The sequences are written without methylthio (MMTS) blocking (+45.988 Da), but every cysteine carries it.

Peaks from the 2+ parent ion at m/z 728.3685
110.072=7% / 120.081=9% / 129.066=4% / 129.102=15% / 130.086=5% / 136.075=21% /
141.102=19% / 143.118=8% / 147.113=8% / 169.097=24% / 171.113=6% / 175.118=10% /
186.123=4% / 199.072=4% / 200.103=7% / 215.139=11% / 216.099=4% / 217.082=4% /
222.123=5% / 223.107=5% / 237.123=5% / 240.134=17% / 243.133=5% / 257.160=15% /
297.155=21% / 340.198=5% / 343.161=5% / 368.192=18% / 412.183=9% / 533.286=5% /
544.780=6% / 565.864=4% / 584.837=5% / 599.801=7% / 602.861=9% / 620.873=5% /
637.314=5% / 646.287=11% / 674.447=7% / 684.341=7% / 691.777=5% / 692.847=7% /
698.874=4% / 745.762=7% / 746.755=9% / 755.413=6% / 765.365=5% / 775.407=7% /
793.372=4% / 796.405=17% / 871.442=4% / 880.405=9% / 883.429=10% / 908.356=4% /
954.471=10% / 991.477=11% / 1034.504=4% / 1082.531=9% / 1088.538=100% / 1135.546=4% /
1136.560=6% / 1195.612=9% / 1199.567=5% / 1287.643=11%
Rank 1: APAQPSEELINMR - very strong
PTMs: none | Monoisotopic mass: 1454.7188 Da | Precursor mass error: +2.5 ppm | Stretches of unproven order: S6-E7, E8-L9, I10-M12
Marked peaks:
110.072=7% (unassigned) / 120.081=9% (unassigned) / 129.066=4% (unassigned) / 129.102=15% (unassigned) / 130.086=5% (unassigned) / 136.075=21% (unassigned) /
141.102=19% (a2) / 143.118=8% (unassigned) / 147.113=8% (unassigned) / 169.097=24% (b2) / 171.113=6% (unassigned) / 175.118=10% (y1) /
186.123=4% (unassigned) / 199.072=4% (int(SE-H2O)) / 200.103=7% (int(AQ)) / 215.139=11% (int(EL-CO)) / 216.099=4% (unassigned) / 217.082=4% (int(SE)) /
222.123=5% (b3-H2O) / 223.107=5% (unassigned) / 237.123=5% (unassigned) / 240.134=17% (b3) / 243.133=5% (int(EL)) / 257.160=15% (unassigned) /
297.155=21% (int(PAQ)) / 340.198=5% (a4) / 343.161=5% (unassigned) / 368.192=18% (b4) / 412.183=9% (unassigned) / 533.286=5% (y4) /
544.780=6% (y9++) / 565.864=4% (unassigned) / 584.837=5% (unassigned) / 599.801=7% (y10-H2O++) / 602.861=9% (unassigned) / 620.873=5% (unassigned) /
637.314=5% (unassigned) / 646.287=11% (unassigned) / 674.447=7% (unassigned) / 684.341=7% (y12-NH3++) / 691.777=5% (unassigned) / 692.847=7% (y12++) /
698.874=4% (unassigned) / 745.762=7% (unassigned) / 746.755=9% (unassigned) / 755.413=6% (unassigned) / 765.365=5% (unassigned) / 775.407=7% (y6) /
793.372=4% (unassigned) / 796.405=17% (unassigned) / 871.442=4% (unassigned) / 880.405=9% (unassigned) / 883.429=10% (unassigned) / 908.356=4% (unassigned) /
954.471=10% (unassigned) / 991.477=11% (y8) / 1034.504=4% (unassigned) / 1082.531=9% (unassigned) / 1088.538=100% (y9) / 1135.546=4% (unassigned) /
1136.560=6% (unassigned) / 1195.612=9% (unassigned) / 1199.567=5% (y10-NH3) / 1287.643=11% (y11)

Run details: The peptides result from digestion with trypsin. MS instrument: Orbitrap Exploris 480 | fragmentation: HCD.